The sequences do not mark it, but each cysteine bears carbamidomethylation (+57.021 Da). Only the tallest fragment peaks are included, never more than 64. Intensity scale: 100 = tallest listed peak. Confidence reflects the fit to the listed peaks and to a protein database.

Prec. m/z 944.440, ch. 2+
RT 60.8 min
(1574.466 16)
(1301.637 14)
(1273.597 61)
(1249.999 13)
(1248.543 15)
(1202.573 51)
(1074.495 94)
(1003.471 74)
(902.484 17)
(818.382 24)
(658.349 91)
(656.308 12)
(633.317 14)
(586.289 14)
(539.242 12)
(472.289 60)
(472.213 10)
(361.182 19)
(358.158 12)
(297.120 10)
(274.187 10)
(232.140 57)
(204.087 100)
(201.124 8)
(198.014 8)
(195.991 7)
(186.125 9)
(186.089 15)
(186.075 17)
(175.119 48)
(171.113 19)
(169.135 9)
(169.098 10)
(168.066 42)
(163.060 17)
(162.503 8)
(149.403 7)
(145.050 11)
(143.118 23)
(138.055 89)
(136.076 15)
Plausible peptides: {"GLEEGQAQAGQCPSLEGR via the M+1 peak": "probable"}
Mods: only the fixed ones | Molecular formula: C75H123N25O30S | Matched intensity: 50% | Backbone bonds with an ion: 10 of 17 | Measured neutral mass: 1886.865 Da (M+1 peak)
Peak identities:
(1574.466 16) none
(1301.637 14) none
(1273.597 61) y12+
(1249.999 13) none
(1248.543 15) none
(1202.573 51) y11+
(1074.495 94) y10+
(1003.471 74) y9+
(902.484 17) none
(818.382 24) y7+
(658.349 91) y6+
(656.308 12) none
(633.317 14) none
(586.289 14) none
(539.242 12) none
(472.289 60) none
(472.213 10) none
(361.182 19) y3+
(358.158 12) none
(297.120 10) none
(274.187 10) none
(232.140 57) y2+
(204.087 100) none
(201.124 8) int SL
(198.014 8) none
(195.991 7) none
(186.125 9) none
(186.089 15) int GQ
(186.075 17) none
(175.119 48) y1+
(171.113 19) b2+
(169.135 9) none
(169.098 10) none
(168.066 42) none
(163.060 17) none
(162.503 8) none
(149.403 7) none
(145.050 11) none
(143.118 23) a2+
(138.055 89) none
(136.076 15) none

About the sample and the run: Sample species: Homo sapiens. Sample conditions: material: colon mucosa biopsy (sigmoid); clinical group: ulcerative colitis (non-inflamed tissue); method: nanoLC C18, Q Exactive Plus, positive DDA, label-free. Proteins were proteolysed with trypsin. Which fragmentation method? HCD.